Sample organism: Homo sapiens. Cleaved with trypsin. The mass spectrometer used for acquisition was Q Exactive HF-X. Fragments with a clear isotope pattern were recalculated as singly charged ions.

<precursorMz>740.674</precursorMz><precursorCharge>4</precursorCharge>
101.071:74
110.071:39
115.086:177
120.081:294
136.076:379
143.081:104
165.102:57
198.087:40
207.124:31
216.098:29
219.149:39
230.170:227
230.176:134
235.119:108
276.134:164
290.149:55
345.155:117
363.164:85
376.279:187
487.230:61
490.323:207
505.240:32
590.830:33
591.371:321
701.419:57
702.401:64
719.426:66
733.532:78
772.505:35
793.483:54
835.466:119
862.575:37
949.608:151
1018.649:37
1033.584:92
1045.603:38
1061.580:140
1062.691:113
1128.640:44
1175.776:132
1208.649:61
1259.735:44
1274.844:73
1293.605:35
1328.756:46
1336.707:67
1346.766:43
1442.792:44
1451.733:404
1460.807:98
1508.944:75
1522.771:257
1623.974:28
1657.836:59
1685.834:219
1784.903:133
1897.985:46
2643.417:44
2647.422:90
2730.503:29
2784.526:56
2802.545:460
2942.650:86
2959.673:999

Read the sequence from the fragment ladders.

A neutral mass of 2958.667 Da follows from the precursor at m/z 740.674 with charge 4+.

Reading from the C-terminal end, the y series starts at water plus a proton (19.018):
y1 376.279: +357.261 = K(+229.16)
y2 733.532: +357.253 = K(+229.16)
y3 862.575: +129.043 = E
y4 949.608: +87.033 = S
y5 1062.691: +113.083 = L/I
y6 1175.776: +113.085 = L/I
y7 1274.844: +99.068 = V
y9 1508.944: +234.100 = a gap that may be A + Y, or F + S, or H + P (this step gives no order)
y10 1623.974: +115.030 = D
Last y -> MH+ (whole peptide): 1335.70 = a gap of unknown composition

b series (read from the N-terminus; start 1.007, a proton):
b? 772.505: +771.498 = a gap of unknown composition
b? 1061.580: +289.075 = a gap that may be C(+57.02) + E (this step gives no order)
b? 1208.649: +147.069 = F
b? 1336.707: +128.058 = Q
b? 1451.733: +115.026 = D
b? 1522.771: +71.038 = A
b? 1685.834: +163.063 = Y
b? 1784.903: +99.069 = V
b? 1897.985: +113.082 = L/I

What the steps support is {771.498}{289.075}FQDAYVLLSEK[+229.1629]K[+229.1629]; they leave the rest open. Read L as L or I.

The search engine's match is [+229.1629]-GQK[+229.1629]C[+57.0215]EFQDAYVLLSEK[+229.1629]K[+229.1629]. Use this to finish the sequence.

Gap 771.498 -> [+229.1629]-GQK[+229.1629] (771.501)
Gap 289.075 -> C[+57.0215]E (289.073)
Peptide mass: 2958.666 Da (calculated).

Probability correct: 99%
Peaks accounted for: y1 = 376.279, y2 = 733.532, y3 = 862.575, y4 = 949.608, y5 = 1062.691, y6 = 1175.776, y7 = 1274.844, y9 = 1508.944, y10 = 1623.974, b3 = 772.505, b5 = 1061.580, b6 = 1208.649, b7 = 1336.707, b8 = 1451.733, b9 = 1522.771, b10 = 1685.834, b11 = 1784.903, b12 = 1897.985, a5 = 1033.584, a10 = 1657.836, p = 2959.673, immonium Q = 101.071, immonium F = 120.081, immonium Y = 136.076, tag ion = 230.170